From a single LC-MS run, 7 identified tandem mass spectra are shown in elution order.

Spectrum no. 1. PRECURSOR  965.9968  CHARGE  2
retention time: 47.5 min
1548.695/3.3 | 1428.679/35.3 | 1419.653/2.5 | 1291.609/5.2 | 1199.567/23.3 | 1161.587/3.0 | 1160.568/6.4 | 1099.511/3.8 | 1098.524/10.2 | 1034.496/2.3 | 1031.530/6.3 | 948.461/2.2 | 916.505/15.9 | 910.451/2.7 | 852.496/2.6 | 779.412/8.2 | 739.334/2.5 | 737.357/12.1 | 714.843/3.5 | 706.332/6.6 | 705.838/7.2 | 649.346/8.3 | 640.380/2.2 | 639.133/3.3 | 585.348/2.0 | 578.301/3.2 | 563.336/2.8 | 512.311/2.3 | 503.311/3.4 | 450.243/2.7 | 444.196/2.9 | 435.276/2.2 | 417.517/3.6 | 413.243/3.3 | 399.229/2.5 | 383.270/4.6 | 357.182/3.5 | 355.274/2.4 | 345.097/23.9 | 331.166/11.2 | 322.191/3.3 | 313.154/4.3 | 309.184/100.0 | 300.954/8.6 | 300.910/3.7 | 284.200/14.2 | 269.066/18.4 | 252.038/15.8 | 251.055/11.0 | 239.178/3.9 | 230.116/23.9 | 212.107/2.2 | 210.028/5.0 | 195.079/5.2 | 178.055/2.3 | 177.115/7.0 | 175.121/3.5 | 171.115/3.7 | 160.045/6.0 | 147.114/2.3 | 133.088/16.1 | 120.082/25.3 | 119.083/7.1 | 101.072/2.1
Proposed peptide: VAIVEQMEDPAVAQGM(ox)VK (confidence 0.90)
Calculated monoisotopic mass: 1929.9540 Da
Protein match: DNA mismatch repair protein MutS (mutS, A0ABS7V3E0)
Position in protein: 86-103
Protein's organism: Leuconostoc gelidum
Identified fragments:
1548.695/3.3 y14 | 1428.679/35.3 unassigned | 1419.653/2.5 y13 | 1291.609/5.2 y12 | 1199.567/23.3 unassigned | 1161.587/3.0 unassigned | 1160.568/6.4 y11 | 1099.511/3.8 unassigned | 1098.524/10.2 unassigned | 1034.496/2.3 unassigned | 1031.530/6.3 y10 | 948.461/2.2 unassigned | 916.505/15.9 y9 | 910.451/2.7 unassigned | 852.496/2.6 unassigned | 779.412/8.2 unassigned | 739.334/2.5 unassigned | 737.357/12.1 unassigned | 714.843/3.5 unassigned | 706.332/6.6 unassigned | 705.838/7.2 unassigned | 649.346/8.3 y6 | 640.380/2.2 b6 | 639.133/3.3 unassigned | 585.348/2.0 unassigned | 578.301/3.2 y5 | 563.336/2.8 unassigned | 512.311/2.3 b5 | 503.311/3.4 unassigned | 450.243/2.7 y4 | 444.196/2.9 unassigned | 435.276/2.2 unassigned | 417.517/3.6 unassigned | 413.243/3.3 unassigned | 399.229/2.5 unassigned | 383.270/4.6 b4 | 357.182/3.5 unassigned | 355.274/2.4 a4 | 345.097/23.9 unassigned | 331.166/11.2 unassigned | 322.191/3.3 unassigned | 313.154/4.3 unassigned | 309.184/100.0 unassigned | 300.954/8.6 unassigned | 300.910/3.7 unassigned | 284.200/14.2 b3 | 269.066/18.4 unassigned | 252.038/15.8 unassigned | 251.055/11.0 unassigned | 239.178/3.9 unassigned | 230.116/23.9 unassigned | 212.107/2.2 unassigned | 210.028/5.0 unassigned | 195.079/5.2 unassigned | 178.055/2.3 unassigned | 177.115/7.0 unassigned | 175.121/3.5 unassigned | 171.115/3.7 b2 | 160.045/6.0 unassigned | 147.114/2.3 y1 | 133.088/16.1 unassigned | 120.082/25.3 unassigned | 119.083/7.1 unassigned | 101.072/2.1 Imm-Q

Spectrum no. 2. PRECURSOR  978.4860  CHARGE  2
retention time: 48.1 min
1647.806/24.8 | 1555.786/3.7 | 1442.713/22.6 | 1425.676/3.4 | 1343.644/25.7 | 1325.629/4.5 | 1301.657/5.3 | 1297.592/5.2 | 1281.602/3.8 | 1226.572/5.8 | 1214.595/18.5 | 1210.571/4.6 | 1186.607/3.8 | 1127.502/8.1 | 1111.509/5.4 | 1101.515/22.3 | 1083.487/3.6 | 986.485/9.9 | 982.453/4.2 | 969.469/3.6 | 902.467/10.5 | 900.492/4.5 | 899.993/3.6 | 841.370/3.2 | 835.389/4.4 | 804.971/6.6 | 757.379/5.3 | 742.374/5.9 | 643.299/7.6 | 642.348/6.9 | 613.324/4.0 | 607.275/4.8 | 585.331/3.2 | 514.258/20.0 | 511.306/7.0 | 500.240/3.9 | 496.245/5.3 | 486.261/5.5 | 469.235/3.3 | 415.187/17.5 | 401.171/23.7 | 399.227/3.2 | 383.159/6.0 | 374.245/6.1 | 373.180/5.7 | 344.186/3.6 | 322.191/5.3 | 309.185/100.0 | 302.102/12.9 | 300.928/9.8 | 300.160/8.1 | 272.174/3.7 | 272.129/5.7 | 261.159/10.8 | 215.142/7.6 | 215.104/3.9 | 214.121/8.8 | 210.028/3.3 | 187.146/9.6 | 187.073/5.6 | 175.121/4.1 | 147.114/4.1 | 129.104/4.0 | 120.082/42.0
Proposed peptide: VDGEIVEIDTQDMHLNK (confidence 0.99)
Calculated monoisotopic mass: 1954.9306 Da
Protein match: UvrABC system protein A (uvrA, A0A9Q3SZ75)
Position in protein: 181-197
Protein's organism: Leuconostoc gasicomitatum
Identified fragments:
1647.806/24.8 unassigned | 1555.786/3.7 y13 | 1442.713/22.6 y12 | 1425.676/3.4 y12-NH3 | 1343.644/25.7 y11 | 1325.629/4.5 y11-H2O | 1301.657/5.3 unassigned | 1297.592/5.2 b12-NH3 | 1281.602/3.8 unassigned | 1226.572/5.8 unassigned | 1214.595/18.5 y10 | 1210.571/4.6 unassigned | 1186.607/3.8 unassigned | 1127.502/8.1 unassigned | 1111.509/5.4 unassigned | 1101.515/22.3 y9 | 1083.487/3.6 unassigned | 986.485/9.9 y8 | 982.453/4.2 unassigned | 969.469/3.6 prec-H2O^2 | 902.467/10.5 unassigned | 900.492/4.5 unassigned | 899.993/3.6 unassigned | 841.370/3.2 unassigned | 835.389/4.4 unassigned | 804.971/6.6 unassigned | 757.379/5.3 y6 | 742.374/5.9 b7 | 643.299/7.6 unassigned | 642.348/6.9 y5 | 613.324/4.0 b6 | 607.275/4.8 unassigned | 585.331/3.2 a6 | 514.258/20.0 b5 | 511.306/7.0 y4 | 500.240/3.9 unassigned | 496.245/5.3 b5-H2O | 486.261/5.5 a5 | 469.235/3.3 unassigned | 415.187/17.5 internal DGEI | 401.171/23.7 b4 | 399.227/3.2 internal GEIV | 383.159/6.0 b4-H2O | 374.245/6.1 y3 | 373.180/5.7 a4 | 344.186/3.6 unassigned | 322.191/5.3 unassigned | 309.185/100.0 unassigned | 302.102/12.9 internal DGE | 300.928/9.8 unassigned | 300.160/8.1 internal GEI | 272.174/3.7 unassigned | 272.129/5.7 b3 | 261.159/10.8 y2 | 215.142/7.6 unassigned | 215.104/3.9 b2 | 214.121/8.8 unassigned | 210.028/3.3 unassigned | 187.146/9.6 unassigned | 187.073/5.6 unassigned | 175.121/4.1 unassigned | 147.114/4.1 y1 | 129.104/4.0 y1-H2O | 120.082/42.0 unassigned

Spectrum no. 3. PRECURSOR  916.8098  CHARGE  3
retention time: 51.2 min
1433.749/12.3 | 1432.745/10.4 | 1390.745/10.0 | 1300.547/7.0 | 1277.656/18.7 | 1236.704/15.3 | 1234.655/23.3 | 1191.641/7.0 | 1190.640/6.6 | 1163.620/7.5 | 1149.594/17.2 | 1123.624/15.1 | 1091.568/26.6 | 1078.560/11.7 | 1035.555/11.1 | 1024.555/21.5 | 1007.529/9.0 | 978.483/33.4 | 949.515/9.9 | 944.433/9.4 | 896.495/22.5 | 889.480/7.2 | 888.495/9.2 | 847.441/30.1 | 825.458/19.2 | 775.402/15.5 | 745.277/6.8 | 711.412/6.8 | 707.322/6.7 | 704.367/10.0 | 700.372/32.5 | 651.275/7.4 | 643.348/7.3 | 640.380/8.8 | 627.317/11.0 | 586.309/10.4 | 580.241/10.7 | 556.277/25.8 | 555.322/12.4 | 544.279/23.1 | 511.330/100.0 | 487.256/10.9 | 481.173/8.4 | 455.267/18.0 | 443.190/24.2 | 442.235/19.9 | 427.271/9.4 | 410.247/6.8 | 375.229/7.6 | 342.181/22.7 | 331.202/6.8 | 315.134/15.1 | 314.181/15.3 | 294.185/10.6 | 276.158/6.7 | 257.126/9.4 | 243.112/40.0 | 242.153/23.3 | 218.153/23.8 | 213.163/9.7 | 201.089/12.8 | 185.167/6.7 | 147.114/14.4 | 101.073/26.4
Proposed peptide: DAQQIANDSNQDLVLVQANAEPPVAK (confidence 0.99)
Calculated monoisotopic mass: 2747.3726 Da
Identified fragments:
1433.749/12.3 unassigned | 1432.745/10.4 unassigned | 1390.745/10.0 unassigned | 1300.547/7.0 b12 | 1277.656/18.7 unassigned | 1236.704/15.3 y12 | 1234.655/23.3 unassigned | 1191.641/7.0 unassigned | 1190.640/6.6 unassigned | 1163.620/7.5 unassigned | 1149.594/17.2 unassigned | 1123.624/15.1 y11 | 1091.568/26.6 unassigned | 1078.560/11.7 unassigned | 1035.555/11.1 unassigned | 1024.555/21.5 y10 | 1007.529/9.0 y10-NH3 | 978.483/33.4 unassigned | 949.515/9.9 unassigned | 944.433/9.4 unassigned | 896.495/22.5 y9 | 889.480/7.2 unassigned | 888.495/9.2 unassigned | 847.441/30.1 unassigned | 825.458/19.2 y8 | 775.402/15.5 unassigned | 745.277/6.8 unassigned | 711.412/6.8 y7 | 707.322/6.7 unassigned | 704.367/10.0 unassigned | 700.372/32.5 unassigned | 651.275/7.4 unassigned | 643.348/7.3 unassigned | 640.380/8.8 y6 | 627.317/11.0 b6 | 586.309/10.4 unassigned | 580.241/10.7 unassigned | 556.277/25.8 b5 | 555.322/12.4 unassigned | 544.279/23.1 unassigned | 511.330/100.0 y5 | 487.256/10.9 unassigned | 481.173/8.4 unassigned | 455.267/18.0 unassigned | 443.190/24.2 b4 | 442.235/19.9 unassigned | 427.271/9.4 unassigned | 410.247/6.8 unassigned | 375.229/7.6 unassigned | 342.181/22.7 unassigned | 331.202/6.8 unassigned | 315.134/15.1 b3 | 314.181/15.3 unassigned | 294.185/10.6 internal PPV | 276.158/6.7 unassigned | 257.126/9.4 internal ANA | 243.112/40.0 unassigned | 242.153/23.3 unassigned | 218.153/23.8 y2 | 213.163/9.7 unassigned | 201.089/12.8 unassigned | 185.167/6.7 unassigned | 147.114/14.4 y1 | 101.073/26.4 Imm-Q
Apparently also in the isolation window: AELQIQAEAM(ox)TAALVEK (2+, m/z 916.49): b2 201.089, y2 276.158, y3 375.229, b4 442.235, b5 555.322, y9 949.515, y10 1078.560, y11 1149.594, y12 1277.656, y13 1390.745

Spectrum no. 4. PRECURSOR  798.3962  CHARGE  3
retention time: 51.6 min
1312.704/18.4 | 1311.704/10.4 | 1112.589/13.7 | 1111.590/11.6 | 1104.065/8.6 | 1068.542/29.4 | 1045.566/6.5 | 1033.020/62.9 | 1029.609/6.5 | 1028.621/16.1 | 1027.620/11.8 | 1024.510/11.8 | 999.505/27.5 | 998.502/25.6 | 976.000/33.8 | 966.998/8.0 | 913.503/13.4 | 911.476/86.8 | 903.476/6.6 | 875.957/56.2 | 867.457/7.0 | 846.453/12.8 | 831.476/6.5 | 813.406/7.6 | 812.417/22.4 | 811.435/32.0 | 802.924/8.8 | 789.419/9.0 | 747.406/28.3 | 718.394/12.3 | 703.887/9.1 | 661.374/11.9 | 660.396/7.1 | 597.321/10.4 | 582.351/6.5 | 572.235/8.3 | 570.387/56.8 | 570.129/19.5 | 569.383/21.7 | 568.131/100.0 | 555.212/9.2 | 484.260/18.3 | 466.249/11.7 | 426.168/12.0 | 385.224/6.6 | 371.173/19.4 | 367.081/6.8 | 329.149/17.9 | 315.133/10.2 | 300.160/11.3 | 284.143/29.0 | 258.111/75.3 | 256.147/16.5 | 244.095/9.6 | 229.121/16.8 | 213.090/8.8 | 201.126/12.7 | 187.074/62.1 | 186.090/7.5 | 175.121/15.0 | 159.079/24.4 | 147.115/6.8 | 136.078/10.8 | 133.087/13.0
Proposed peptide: DAAANEAEQSNEFSLRPQFLR (confidence 0.99)
Calculated monoisotopic mass: 2392.1408 Da
Protein match: Holliday junction branch migration complex subunit RuvB (ruvB, A0ABM9V2D2)
Position in protein: 25-45
Protein's organism: Leuconostoc gasicomitatum
Identified fragments:
1312.704/18.4 unassigned | 1311.704/10.4 unassigned | 1112.589/13.7 unassigned | 1111.590/11.6 unassigned | 1104.065/8.6 y19^2 | 1068.542/29.4 y18^2 | 1045.566/6.5 unassigned | 1033.020/62.9 y17^2 | 1029.609/6.5 unassigned | 1028.621/16.1 unassigned | 1027.620/11.8 unassigned | 1024.510/11.8 y17-NH3^2 | 999.505/27.5 unassigned | 998.502/25.6 unassigned | 976.000/33.8 y16^2 | 966.998/8.0 y16-H2O^2 | 913.503/13.4 unassigned | 911.476/86.8 y15^2 | 903.476/6.6 unassigned | 875.957/56.2 y14^2 | 867.457/7.0 unassigned | 846.453/12.8 unassigned | 831.476/6.5 unassigned | 813.406/7.6 unassigned | 812.417/22.4 unassigned | 811.435/32.0 y13^2 | 802.924/8.8 y13-NH3^2 | 789.419/9.0 unassigned | 747.406/28.3 y12^2 | 718.394/12.3 unassigned | 703.887/9.1 y11^2 | 661.374/11.9 unassigned | 660.396/7.1 y5 | 597.321/10.4 unassigned | 582.351/6.5 unassigned | 572.235/8.3 b6 | 570.387/56.8 unassigned | 570.129/19.5 unassigned | 569.383/21.7 unassigned | 568.131/100.0 unassigned | 555.212/9.2 b6-NH3 | 484.260/18.3 unassigned | 466.249/11.7 unassigned | 426.168/12.0 b5-NH3 | 385.224/6.6 unassigned | 371.173/19.4 unassigned | 367.081/6.8 unassigned | 329.149/17.9 b4 | 315.133/10.2 internal ANE | 300.160/11.3 unassigned | 284.143/29.0 unassigned | 258.111/75.3 b3 | 256.147/16.5 unassigned | 244.095/9.6 internal NE | 229.121/16.8 unassigned | 213.090/8.8 unassigned | 201.126/12.7 internal SL | 187.074/62.1 b2 | 186.090/7.5 internal AN | 175.121/15.0 y1 | 159.079/24.4 a2 | 147.115/6.8 unassigned | 136.078/10.8 unassigned | 133.087/13.0 unassigned

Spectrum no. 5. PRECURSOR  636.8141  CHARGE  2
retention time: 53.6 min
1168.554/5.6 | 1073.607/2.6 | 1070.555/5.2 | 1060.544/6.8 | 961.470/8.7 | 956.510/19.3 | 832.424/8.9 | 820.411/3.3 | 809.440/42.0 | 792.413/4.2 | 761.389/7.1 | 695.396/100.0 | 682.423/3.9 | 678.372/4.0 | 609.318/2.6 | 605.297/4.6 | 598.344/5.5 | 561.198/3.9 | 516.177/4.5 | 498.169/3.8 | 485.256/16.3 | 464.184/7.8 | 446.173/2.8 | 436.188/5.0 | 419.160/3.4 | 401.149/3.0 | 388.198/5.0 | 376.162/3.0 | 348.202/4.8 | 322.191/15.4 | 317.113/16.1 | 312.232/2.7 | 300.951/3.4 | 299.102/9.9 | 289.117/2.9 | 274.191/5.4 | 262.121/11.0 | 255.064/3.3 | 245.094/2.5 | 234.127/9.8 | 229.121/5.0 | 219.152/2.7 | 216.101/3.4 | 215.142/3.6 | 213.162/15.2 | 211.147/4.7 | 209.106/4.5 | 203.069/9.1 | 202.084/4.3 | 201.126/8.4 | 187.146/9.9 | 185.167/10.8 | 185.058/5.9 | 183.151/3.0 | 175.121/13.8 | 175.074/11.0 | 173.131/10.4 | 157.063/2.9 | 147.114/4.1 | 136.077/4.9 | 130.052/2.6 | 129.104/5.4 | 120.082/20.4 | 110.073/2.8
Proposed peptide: DSNFNPLYFR (confidence 0.99)
Calculated monoisotopic mass: 1271.5935 Da
Identified fragments:
1168.554/5.6 unassigned | 1073.607/2.6 unassigned | 1070.555/5.2 y8 | 1060.544/6.8 unassigned | 961.470/8.7 unassigned | 956.510/19.3 y7 | 832.424/8.9 unassigned | 820.411/3.3 unassigned | 809.440/42.0 y6 | 792.413/4.2 y6-NH3 | 761.389/7.1 unassigned | 695.396/100.0 y5 | 682.423/3.9 unassigned | 678.372/4.0 y5-NH3 | 609.318/2.6 unassigned | 605.297/4.6 unassigned | 598.344/5.5 y4 | 561.198/3.9 b5-NH3 | 516.177/4.5 unassigned | 498.169/3.8 unassigned | 485.256/16.3 y3 | 464.184/7.8 b4 | 446.173/2.8 b4-H2O | 436.188/5.0 a4 | 419.160/3.4 unassigned | 401.149/3.0 unassigned | 388.198/5.0 unassigned | 376.162/3.0 unassigned | 348.202/4.8 y5^2 | 322.191/15.4 y2 | 317.113/16.1 b3 | 312.232/2.7 unassigned | 300.951/3.4 unassigned | 299.102/9.9 b3-H2O | 289.117/2.9 a3 | 274.191/5.4 unassigned | 262.121/11.0 internal NF | 255.064/3.3 unassigned | 245.094/2.5 unassigned | 234.127/9.8 internal NF-CO | 229.121/5.0 unassigned | 219.152/2.7 unassigned | 216.101/3.4 unassigned | 215.142/3.6 unassigned | 213.162/15.2 unassigned | 211.147/4.7 internal PL | 209.106/4.5 unassigned | 203.069/9.1 b2 | 202.084/4.3 internal SN | 201.126/8.4 unassigned | 187.146/9.9 unassigned | 185.167/10.8 unassigned | 185.058/5.9 b2-H2O | 183.151/3.0 internal PL-CO | 175.121/13.8 y1 | 175.074/11.0 a2 | 173.131/10.4 unassigned | 157.063/2.9 unassigned | 147.114/4.1 unassigned | 136.077/4.9 Imm-Y | 130.052/2.6 unassigned | 129.104/5.4 unassigned | 120.082/20.4 Imm-F | 110.073/2.8 unassigned

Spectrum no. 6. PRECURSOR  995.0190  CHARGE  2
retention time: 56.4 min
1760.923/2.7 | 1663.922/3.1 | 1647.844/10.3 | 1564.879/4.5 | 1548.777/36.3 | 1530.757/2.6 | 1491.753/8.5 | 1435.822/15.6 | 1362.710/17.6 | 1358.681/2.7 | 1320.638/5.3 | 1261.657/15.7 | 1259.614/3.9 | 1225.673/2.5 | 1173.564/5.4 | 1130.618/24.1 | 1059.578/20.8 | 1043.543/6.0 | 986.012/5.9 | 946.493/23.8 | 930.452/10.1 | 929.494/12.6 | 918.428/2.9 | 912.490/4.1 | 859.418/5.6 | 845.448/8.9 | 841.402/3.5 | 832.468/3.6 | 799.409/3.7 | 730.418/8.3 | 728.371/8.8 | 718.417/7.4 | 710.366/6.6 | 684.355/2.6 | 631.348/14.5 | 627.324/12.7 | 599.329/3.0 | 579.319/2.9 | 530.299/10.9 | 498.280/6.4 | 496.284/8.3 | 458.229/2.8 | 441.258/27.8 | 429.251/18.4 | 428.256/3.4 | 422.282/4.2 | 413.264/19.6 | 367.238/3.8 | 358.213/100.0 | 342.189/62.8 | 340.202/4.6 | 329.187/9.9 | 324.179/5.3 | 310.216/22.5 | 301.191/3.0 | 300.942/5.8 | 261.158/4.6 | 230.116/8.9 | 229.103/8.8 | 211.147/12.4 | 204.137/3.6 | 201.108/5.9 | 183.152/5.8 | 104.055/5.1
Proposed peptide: MPLVGETMALTDVTTAPGGK (confidence 0.99)
Calculated monoisotopic mass: 1987.9958 Da
Identified fragments:
1760.923/2.7 y18 | 1663.922/3.1 unassigned | 1647.844/10.3 y17 | 1564.879/4.5 unassigned | 1548.777/36.3 y16 | 1530.757/2.6 y16-H2O | 1491.753/8.5 y15 | 1435.822/15.6 unassigned | 1362.710/17.6 y14 | 1358.681/2.7 b13 | 1320.638/5.3 unassigned | 1261.657/15.7 y13 | 1259.614/3.9 b12 | 1225.673/2.5 unassigned | 1173.564/5.4 unassigned | 1130.618/24.1 y12 | 1059.578/20.8 y11 | 1043.543/6.0 b10 | 986.012/5.9 prec-H2O^2 | 946.493/23.8 y10 | 930.452/10.1 b9 | 929.494/12.6 y19^2 | 918.428/2.9 unassigned | 912.490/4.1 unassigned | 859.418/5.6 b8 | 845.448/8.9 y9 | 841.402/3.5 b8-H2O | 832.468/3.6 unassigned | 799.409/3.7 unassigned | 730.418/8.3 y8 | 728.371/8.8 b7 | 718.417/7.4 unassigned | 710.366/6.6 b7-H2O | 684.355/2.6 unassigned | 631.348/14.5 y7 | 627.324/12.7 b6 | 599.329/3.0 a6 | 579.319/2.9 unassigned | 530.299/10.9 y6 | 498.280/6.4 b5 | 496.284/8.3 internal PLVGE | 458.229/2.8 unassigned | 441.258/27.8 b4 | 429.251/18.4 y5 | 428.256/3.4 unassigned | 422.282/4.2 unassigned | 413.264/19.6 a4 | 367.238/3.8 internal PLVG | 358.213/100.0 y4 | 342.189/62.8 b3 | 340.202/4.6 y4-H2O | 329.187/9.9 unassigned | 324.179/5.3 b3-H2O | 310.216/22.5 internal PLV | 301.191/3.0 unassigned | 300.942/5.8 unassigned | 261.158/4.6 y3 | 230.116/8.9 unassigned | 229.103/8.8 b2 | 211.147/12.4 internal PL | 204.137/3.6 y2 | 201.108/5.9 a2 | 183.152/5.8 internal PL-CO | 104.055/5.1 Imm-M

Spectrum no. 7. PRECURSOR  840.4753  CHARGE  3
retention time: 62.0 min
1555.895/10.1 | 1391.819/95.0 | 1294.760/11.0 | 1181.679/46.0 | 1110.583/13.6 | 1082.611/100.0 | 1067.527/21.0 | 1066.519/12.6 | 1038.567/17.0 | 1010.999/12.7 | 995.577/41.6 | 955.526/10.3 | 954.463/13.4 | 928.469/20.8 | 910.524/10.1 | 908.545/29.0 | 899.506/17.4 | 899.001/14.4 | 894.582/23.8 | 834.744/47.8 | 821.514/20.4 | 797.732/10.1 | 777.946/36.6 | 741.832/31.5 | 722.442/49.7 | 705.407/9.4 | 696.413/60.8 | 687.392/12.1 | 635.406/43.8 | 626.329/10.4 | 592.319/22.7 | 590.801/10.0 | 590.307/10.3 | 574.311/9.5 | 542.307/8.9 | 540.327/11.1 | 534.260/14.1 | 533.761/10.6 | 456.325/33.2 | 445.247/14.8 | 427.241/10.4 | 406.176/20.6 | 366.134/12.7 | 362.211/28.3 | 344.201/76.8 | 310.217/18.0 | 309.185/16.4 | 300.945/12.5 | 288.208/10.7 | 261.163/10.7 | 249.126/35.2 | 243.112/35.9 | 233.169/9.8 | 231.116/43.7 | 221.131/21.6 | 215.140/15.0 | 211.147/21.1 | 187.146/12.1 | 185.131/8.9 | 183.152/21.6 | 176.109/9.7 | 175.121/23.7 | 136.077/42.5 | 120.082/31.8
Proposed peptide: FTLFTINGAYPIVSSSVSPHLLR (confidence 0.99)
Calculated monoisotopic mass: 2518.3584 Da
Protein match: Glutamyl aminopeptidase (pepA, A0AB35G036)
Position in protein: 102-124
Protein's organism: Leuconostoc gelidum
Identified fragments:
1555.895/10.1 unassigned | 1391.819/95.0 y13 | 1294.760/11.0 y12 | 1181.679/46.0 y11 | 1110.583/13.6 b10-H2O | 1082.611/100.0 y10 | 1067.527/21.0 unassigned | 1066.519/12.6 unassigned | 1038.567/17.0 unassigned | 1010.999/12.7 unassigned | 995.577/41.6 y9 | 955.526/10.3 unassigned | 954.463/13.4 unassigned | 928.469/20.8 unassigned | 910.524/10.1 unassigned | 908.545/29.0 y8 | 899.506/17.4 y17^2 isotope | 899.001/14.4 y17^2 | 894.582/23.8 unassigned | 834.744/47.8 unassigned | 821.514/20.4 y7 | 797.732/10.1 unassigned | 777.946/36.6 y14^2 | 741.832/31.5 unassigned | 722.442/49.7 y6 | 705.407/9.4 b6-H2O | 696.413/60.8 y13^2 | 687.392/12.1 unassigned | 635.406/43.8 y5 | 626.329/10.4 unassigned | 592.319/22.7 b5-H2O | 590.801/10.0 unassigned | 590.307/10.3 unassigned | 574.311/9.5 unassigned | 542.307/8.9 unassigned | 540.327/11.1 unassigned | 534.260/14.1 unassigned | 533.761/10.6 unassigned | 456.325/33.2 unassigned | 445.247/14.8 unassigned | 427.241/10.4 unassigned | 406.176/20.6 internal NGAY | 366.134/12.7 unassigned | 362.211/28.3 b3 | 344.201/76.8 b3-H2O | 310.217/18.0 internal PIV | 309.185/16.4 unassigned | 300.945/12.5 unassigned | 288.208/10.7 y2 | 261.163/10.7 y4-NH3^2 | 249.126/35.2 b2 | 243.112/35.9 internal NGA | 233.169/9.8 unassigned | 231.116/43.7 b2-H2O | 221.131/21.6 a2 | 215.140/15.0 internal TL | 211.147/21.1 internal PI | 187.146/12.1 internal TL-CO | 185.131/8.9 unassigned | 183.152/21.6 internal PI-CO | 176.109/9.7 unassigned | 175.121/23.7 y1 | 136.077/42.5 Imm-Y | 120.082/31.8 Imm-F

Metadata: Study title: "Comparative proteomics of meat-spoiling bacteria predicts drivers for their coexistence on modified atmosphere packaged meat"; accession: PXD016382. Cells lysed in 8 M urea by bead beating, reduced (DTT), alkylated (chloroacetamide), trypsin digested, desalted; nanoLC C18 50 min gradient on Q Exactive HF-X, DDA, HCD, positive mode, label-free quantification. The sample: material: bacterial cells; medium: meat simulation medium; time: exponential growth phase. Enzyme used for proteolysis: trypsin. Instrument: Q Exactive HF-X; fragmentation: HCD.